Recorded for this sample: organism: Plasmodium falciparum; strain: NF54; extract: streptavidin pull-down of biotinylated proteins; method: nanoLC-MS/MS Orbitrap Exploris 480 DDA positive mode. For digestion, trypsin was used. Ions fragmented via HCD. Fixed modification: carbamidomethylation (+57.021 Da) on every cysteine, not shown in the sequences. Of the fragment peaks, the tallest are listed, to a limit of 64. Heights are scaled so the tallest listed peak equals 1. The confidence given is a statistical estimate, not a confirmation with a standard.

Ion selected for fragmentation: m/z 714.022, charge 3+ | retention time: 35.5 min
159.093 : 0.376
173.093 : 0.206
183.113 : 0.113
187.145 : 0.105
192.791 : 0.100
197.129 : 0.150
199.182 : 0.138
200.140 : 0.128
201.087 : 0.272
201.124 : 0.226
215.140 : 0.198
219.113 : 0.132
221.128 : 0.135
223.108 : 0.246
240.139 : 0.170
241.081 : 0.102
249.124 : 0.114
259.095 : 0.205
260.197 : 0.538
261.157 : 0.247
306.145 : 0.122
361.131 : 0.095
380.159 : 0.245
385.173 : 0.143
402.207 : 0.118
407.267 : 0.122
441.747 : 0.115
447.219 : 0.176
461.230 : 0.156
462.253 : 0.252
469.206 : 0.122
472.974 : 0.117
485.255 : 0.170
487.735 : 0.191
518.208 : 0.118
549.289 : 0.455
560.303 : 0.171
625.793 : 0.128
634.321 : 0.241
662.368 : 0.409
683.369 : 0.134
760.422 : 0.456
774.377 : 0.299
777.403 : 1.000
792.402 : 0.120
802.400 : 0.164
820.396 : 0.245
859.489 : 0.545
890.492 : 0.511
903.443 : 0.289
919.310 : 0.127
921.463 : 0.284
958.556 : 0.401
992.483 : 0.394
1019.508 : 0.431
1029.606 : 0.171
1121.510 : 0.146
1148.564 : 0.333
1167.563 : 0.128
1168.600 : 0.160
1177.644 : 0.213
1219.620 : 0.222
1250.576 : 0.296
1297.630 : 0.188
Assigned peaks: 260.20: y2 +LK, 462.25: y4 +SD, 549.29: y5 +S, 662.37: y6 +L, 777.40: y7 +D, 890.49: y8 +I, 1019.51: y9 +E, 1148.56: y10 +E, 1219.62: y11 +A, 200.14: b2 +KA, 634.32: b6, 820.40: b7 +W, 921.46: b8 +T, 461.23: b8 2+, 992.48: b9 +A, 1121.51: b10 +E, 1250.58: b11 +E, 625.79: b11 2+, 183.11: b2-NH3, 802.40: b7-H2O, 903.44: b8-H2O, 487.74: b9-H2O 2+, 792.40: a7, 173.09: int(TA), 201.09: int(AE), 201.12: int(LS), 241.08: int(EE-H2O), 259.10: int(EE), 306.15: int(ASF), 159.09: immonium W
Proposed sequence: KAEASFWTAEEIDLSSDLK 99%
Modifications: none; Elemental formula: C95H146N22O34; Matched intensity: 58%; Cleavages seen: 12 of 18; Observed mass: 2139.044 Da
Looks chimeric with: YSFAVVTVLGENK/2 at m/z 713.89, with 261.16: y2, 447.22: y4, 469.21: b4, 560.30: y5, 760.42: y7, 859.49: y8, 958.56: y9